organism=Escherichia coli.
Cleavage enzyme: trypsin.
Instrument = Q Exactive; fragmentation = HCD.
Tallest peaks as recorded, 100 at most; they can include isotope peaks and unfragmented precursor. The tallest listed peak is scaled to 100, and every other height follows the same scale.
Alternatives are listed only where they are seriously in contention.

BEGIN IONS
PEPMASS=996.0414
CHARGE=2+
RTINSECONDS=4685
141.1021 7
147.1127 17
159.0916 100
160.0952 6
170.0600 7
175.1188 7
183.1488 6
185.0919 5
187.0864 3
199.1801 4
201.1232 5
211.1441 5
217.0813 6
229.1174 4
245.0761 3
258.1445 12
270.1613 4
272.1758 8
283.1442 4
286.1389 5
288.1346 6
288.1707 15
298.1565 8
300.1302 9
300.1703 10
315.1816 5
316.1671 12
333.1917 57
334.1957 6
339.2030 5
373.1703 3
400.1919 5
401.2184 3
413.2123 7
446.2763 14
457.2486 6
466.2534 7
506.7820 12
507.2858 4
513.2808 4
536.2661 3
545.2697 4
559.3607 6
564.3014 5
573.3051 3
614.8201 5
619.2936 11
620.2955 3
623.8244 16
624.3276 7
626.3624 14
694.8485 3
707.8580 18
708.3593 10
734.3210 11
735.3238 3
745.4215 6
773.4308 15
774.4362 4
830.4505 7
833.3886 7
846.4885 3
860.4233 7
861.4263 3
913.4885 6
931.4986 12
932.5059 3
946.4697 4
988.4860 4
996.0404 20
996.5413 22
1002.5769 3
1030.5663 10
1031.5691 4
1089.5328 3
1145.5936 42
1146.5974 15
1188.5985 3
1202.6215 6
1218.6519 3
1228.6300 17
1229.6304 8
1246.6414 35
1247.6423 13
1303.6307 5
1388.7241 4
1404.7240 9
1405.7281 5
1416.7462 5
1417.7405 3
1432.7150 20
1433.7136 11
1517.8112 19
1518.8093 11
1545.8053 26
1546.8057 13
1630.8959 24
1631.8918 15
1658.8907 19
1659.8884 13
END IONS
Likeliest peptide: RGE[+57.0215]LLFGTVDTWLIWK [outside chance, 25%]; else [+57.0215]-RGELLFGTVDTWLIWK [outside chance, 15%]
The peaks do not settle the modification site.
Explained peaks for the first candidate:
147.11: y1
159.09: imm(W)
160.10: imm(W) isotope
201.12: int(TV)
217.08: int(DT)
258.14: int(GTV)
272.18: int(WL-CO)
288.13: int(TW)
300.17: int(WL)
315.18: y2-H2O
316.17: y2-NH3
333.19: y2
334.20: y2 isotope
373.17: int(GTVD)
400.19: b3
401.22: int(TWL)
446.28: y3
457.25: b8-H2O 2+
466.25: b8 2+
506.78: b9-H2O 2+
507.29: b9-H2O 2+ isotope
513.28: b4
559.36: y4
564.30: b10-H2O 2+
573.31: b10 2+
614.82: b11-H2O 2+
623.82: b11 2+
624.33: b11 2+ isotope
626.36: b5
707.86: b12-H2O 2+
708.36: b12-H2O 2+ isotope
773.43: b6
774.44: b6 isotope
830.45: b7
846.49: y6
913.49: b8-H2O
931.50: b8
932.51: b8 isotope
996.04: parent 2+
996.54: parent 2+ isotope
1002.58: a9
1030.57: b9
1031.57: b9 isotope
1145.59: b10
1146.60: b10 isotope
1218.65: y10
1228.63: b11-H2O
1229.63: b11-H2O isotope
1246.64: b11
1247.64: b11 isotope
1404.72: a12
1405.73: a12 isotope
1432.72: b12
1433.71: b12 isotope
1517.81: a13
1518.81: a13 isotope
1545.81: b13
1546.81: b13 isotope
1630.90: a14
1631.89: a14 isotope
1658.89: b14
1659.89: b14 isotope